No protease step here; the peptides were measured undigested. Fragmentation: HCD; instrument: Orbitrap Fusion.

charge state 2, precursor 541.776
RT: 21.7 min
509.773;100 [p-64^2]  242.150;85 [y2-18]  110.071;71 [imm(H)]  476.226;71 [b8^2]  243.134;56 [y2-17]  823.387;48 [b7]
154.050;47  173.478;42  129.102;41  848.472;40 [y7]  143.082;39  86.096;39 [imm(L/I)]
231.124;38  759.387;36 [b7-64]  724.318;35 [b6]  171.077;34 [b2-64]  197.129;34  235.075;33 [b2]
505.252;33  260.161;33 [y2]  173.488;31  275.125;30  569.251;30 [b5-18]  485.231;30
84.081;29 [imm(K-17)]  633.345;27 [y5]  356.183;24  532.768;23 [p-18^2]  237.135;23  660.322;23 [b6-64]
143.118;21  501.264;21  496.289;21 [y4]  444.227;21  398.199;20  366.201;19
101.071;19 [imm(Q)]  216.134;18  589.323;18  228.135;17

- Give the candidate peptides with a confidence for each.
  SM(ox)SKHHVQI (99%)

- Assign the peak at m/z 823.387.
  The signal at m/z 823.387 corresponds to b7, namely the first 7 residues (SMSKHHV), charge 1+.

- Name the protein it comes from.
  N-myc-interactor (NMI, Q13287), residues 120 to 128.

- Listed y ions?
  y2, y4, y5 and y7.